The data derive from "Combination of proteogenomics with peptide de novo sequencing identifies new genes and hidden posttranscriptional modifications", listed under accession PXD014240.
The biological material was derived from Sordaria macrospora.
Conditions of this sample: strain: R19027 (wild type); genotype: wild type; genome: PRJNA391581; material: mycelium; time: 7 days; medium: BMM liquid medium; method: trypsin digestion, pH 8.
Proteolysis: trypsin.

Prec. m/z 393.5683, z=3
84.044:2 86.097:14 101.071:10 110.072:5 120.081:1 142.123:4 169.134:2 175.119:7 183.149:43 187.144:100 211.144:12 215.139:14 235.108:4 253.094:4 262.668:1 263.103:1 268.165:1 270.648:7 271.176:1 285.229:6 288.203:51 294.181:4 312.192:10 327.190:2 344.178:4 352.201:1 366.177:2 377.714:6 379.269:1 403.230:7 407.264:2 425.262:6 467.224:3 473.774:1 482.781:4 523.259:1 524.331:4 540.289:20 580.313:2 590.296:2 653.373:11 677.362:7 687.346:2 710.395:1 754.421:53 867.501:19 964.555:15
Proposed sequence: TLPITIHDIR (firm, 99%)
Mods: none
Formula: C53H91N15O15
Monoisotopic mass: 1177.6819 Da
Mass error: +1.0 ppm
Intensity explained: 88%
Protein match: 7alpha-cephem-methoxylase P8 chain (SMACR_02342, A0A8S8ZXA4)
Position in protein: 56-65
Measured neutral mass: 1177.683 Da
Specificity: one end was not made by the enzyme
Residues the ladder does not order: T1-L2
Peak labels:
84.044 2 ?
86.097 14 imm. L/I
101.071 10 ?
110.072 5 imm. H
120.081 1 ?
142.123 4 ?
169.134 2 ?
175.119 7 y(1)
183.149 43 LP-28 internal
187.144 100 a(2)
211.144 12 LP internal
215.139 14 b(2)
235.108 4 ?
253.094 4 HD internal
262.668 1 ?
263.103 1 ?
268.165 1 ?
270.648 7 y(4)^2
271.176 1 y(2)-17
285.229 6 ?
288.203 51 y(2)
294.181 4 b(3)-18
312.192 10 b(3)
327.190 2 y(5)^2
344.178 4 ?
352.201 1 ?
366.177 2 IHD internal
377.714 6 y(6)^2
379.269 1 ?
403.230 7 y(3)
407.264 2 b(4)-18
425.262 6 ?
467.224 3 TIHD internal
473.774 1 y(8)-18^2
482.781 4 y(8)^2
523.259 1 y(4)-17
524.331 4 ?
540.289 20 y(4)
580.313 2 ?
590.296 2 ?
653.373 11 y(5)
677.362 7 PITIHD internal
687.346 2 ?
710.395 1 ?
754.421 53 y(6)
867.501 19 y(7)
964.555 15 y(8)